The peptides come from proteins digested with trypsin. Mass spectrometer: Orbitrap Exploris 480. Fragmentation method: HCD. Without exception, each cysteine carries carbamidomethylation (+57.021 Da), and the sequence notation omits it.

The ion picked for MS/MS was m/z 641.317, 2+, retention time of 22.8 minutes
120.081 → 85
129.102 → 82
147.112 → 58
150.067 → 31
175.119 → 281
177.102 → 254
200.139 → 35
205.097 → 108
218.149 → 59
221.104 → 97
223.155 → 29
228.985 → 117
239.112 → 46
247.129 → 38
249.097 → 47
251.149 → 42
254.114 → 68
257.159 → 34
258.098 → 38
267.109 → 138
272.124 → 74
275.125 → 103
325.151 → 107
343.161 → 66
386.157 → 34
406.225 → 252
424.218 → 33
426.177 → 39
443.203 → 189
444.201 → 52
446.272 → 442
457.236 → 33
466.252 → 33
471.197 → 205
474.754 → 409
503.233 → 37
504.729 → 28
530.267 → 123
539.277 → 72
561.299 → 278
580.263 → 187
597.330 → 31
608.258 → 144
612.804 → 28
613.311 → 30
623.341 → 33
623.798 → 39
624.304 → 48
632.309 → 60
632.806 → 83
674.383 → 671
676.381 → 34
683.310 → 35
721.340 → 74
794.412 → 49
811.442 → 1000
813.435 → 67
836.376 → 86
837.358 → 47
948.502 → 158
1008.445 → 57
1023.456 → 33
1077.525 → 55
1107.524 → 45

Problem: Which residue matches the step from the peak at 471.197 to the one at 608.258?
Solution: Gap 137.061: histidine (H), residue mass 137.059.

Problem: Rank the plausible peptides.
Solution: {"GFEHHLDTAVR": "highly likely"}

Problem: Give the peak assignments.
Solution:
* 175.119 = y1 +R
* 446.272 = y4 +TAV
* 561.299 = y5 +D
* 674.383 = y6 +L
* 811.442 = y7 +H
* 406.225 = y7++
* 948.502 = y8 +H
* 474.754 = y8++
* 539.277 = y9++ +E
* 612.804 = y10++ +F
* 205.097 = b2 +GF
* 471.197 = b4 +EH
* 608.258 = b5 +H
* 721.340 = b6 +L
* 836.376 = b7 +D
* 1008.445 = b9 +TA
* 504.729 = b9++
* 1107.524 = b10 +V
* 257.159 = y2-NH3
* 794.412 = y7-NH3
* 530.267 = y9-H2O++
* 177.102 = a2
* 443.203 = a4
* 580.263 = a5
* 632.309 = p-H2O++
* 632.806 = p-NH3++
* 223.155 = int HL-CO
* 239.112 = int EH-CO
* 247.129 = int HH-CO
* 249.097 = int EH-H2O
* 251.149 = int HL
* 267.109 = int EH
* 275.125 = int HH
* 503.233 = int HHLD
* 120.081 = immonium F
* 613.311 = y10++ 13C

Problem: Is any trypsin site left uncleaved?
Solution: None present.